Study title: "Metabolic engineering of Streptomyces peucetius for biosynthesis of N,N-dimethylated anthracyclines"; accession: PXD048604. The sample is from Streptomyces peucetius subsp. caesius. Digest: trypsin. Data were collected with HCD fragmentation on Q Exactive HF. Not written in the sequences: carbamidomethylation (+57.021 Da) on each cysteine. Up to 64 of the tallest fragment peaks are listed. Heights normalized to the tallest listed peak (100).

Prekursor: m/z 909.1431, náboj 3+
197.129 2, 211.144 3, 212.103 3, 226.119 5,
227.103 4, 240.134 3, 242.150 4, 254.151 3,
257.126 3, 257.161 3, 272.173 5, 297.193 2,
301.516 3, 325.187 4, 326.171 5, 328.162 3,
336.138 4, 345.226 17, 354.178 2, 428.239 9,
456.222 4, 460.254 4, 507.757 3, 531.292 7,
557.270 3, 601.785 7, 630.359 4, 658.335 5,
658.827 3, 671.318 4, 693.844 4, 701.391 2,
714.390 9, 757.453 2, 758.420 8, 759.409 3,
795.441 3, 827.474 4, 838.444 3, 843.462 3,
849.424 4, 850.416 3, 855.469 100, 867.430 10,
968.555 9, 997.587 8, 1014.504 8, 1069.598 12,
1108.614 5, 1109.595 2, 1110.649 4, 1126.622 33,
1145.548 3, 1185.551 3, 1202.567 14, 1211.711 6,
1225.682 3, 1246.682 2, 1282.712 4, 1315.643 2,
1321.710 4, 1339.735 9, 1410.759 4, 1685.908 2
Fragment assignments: 345.226 -> y(3) | 460.254 -> y(4) | 531.292 -> y(5) | 630.359 -> y(6) | 701.391 -> y(7) | 758.420 -> y(8) | 855.469 -> y(9) | 428.239 -> y(9)(2+) | 968.555 -> y(10) | 1069.598 -> y(11) | 1126.622 -> y(12) | 1225.682 -> y(13) | 1282.712 -> y(14) | 1339.735 -> y(15) | 1410.759 -> y(16) | 328.162 -> b(4) | 456.222 -> b(5) | 557.270 -> b(6) | 671.318 -> b(8) | 867.430 -> b(10) | 1014.504 -> b(11) | 1145.548 -> b(12) | 1202.567 -> b(13) | 1315.643 -> b(14) | 257.161 -> y(2)-NH3 | 838.444 -> y(9)-NH3 | 1108.614 -> y(12)-H2O | 1109.595 -> y(12)-NH3 | 1321.710 -> y(15)-H2O | 849.424 -> b(10)-H2O | 850.416 -> b(10)-NH3 | 1185.551 -> b(13)-NH3 | 197.129 -> int(PV) | 211.144 -> int(LP) | 212.103 -> int(GGP) | 226.119 -> int(PGA) | 242.150 -> int(GLA) | 254.151 -> int(GPV) | 257.126 -> int(QQ) | 325.187 -> int(PGAV) | 336.138 -> int(FMG)
Ranked matches:
#1 AAGQQTGGPVFMGLAGGVGTLPGAVADAVR [confident, 99%]
Modifications: none | Molecular formula: C118H193N35O37S | Calculated mass: 2724.4017 Da | Error: +2.1 ppm | Matched intensity: 78% | Bonds covered: 22 of 29 | Observed mass: 2724.407 Da | Order not shown by the fragments: A1-Q4, P9-V10, A28-R30